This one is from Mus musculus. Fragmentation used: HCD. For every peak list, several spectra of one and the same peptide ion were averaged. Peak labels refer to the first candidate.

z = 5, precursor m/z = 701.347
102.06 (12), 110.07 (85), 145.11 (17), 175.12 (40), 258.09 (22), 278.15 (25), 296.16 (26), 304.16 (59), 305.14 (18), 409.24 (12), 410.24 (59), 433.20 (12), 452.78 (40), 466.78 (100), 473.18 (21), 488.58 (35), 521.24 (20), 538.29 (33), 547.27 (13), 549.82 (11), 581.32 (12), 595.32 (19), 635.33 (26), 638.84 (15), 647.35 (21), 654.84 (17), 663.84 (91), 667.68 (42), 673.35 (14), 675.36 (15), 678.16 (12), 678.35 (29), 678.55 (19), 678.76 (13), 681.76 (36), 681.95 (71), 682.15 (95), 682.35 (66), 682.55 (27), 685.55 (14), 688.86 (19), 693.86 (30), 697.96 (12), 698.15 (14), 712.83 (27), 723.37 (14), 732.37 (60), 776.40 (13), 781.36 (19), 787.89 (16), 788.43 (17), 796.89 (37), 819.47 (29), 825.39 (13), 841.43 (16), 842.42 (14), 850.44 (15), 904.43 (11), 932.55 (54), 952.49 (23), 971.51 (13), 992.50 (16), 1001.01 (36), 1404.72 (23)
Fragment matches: {"466.78": "b5^2", "682.15": "p-98^5 iso2", "663.84": "y12-98^2", "110.07": "imm H", "681.95": "p-98^5 iso1", "682.35": "p-98^5 iso3", "732.37": "y13-98^2", "410.24": "b4^2", "304.16": "y2", "932.55": "b5", "175.12": "y1", "796.89": "y14-98^2", "1001.01": "y18-98^2", "681.76": "p-98^5", "538.29": "internal PPTIE", "693.86": "b9-18^2", "819.47": "b4", "712.83": "y12^2", "635.33": "y11-98^2", "296.16": "internal PPT", "278.15": "internal PPT-18", "1404.72": "b9", "952.49": "y17-98^2", "258.09": "internal PC[Carbamidomethyl]", "473.18": "internal PC[Carbamidomethyl]SQ", "521.24": "y13^3", "781.36": "y13^2", "595.32": "b7^2", "305.14": "b1", "145.11": "whole tag", "841.43": "b12-18^2", "850.44": "b12^2", "638.84": "b8^2", "971.51": "b14^2", "547.27": "b3", "102.06": "imm E", "409.24": "internal PPTI", "433.20": "y3"}
What it could be: {"[iTRAQ4plex]-C[Carbamidomethyl]IEK[iTRAQ4plex]IPC[Carbamidomethyl]SQPPTIEHGSINLPRSS[Phospho]EER": "40%", "[iTRAQ4plex]-C[Carbamidomethyl]IEK[iTRAQ4plex]IPC[Carbamidomethyl]SQPPTIEHGSINLPRS[Phospho]SEER": "35%", "[iTRAQ4plex]-C[Carbamidomethyl]IEK[iTRAQ4plex]IPC[Carbamidomethyl]SQPPTIEHGS[Phospho]INLPRSSEER": "20%"}
The peaks do not settle the modification site.
Protein: Complement factor H (Cfh, P06909) | Location: 861-887 | Organism: Mus musculus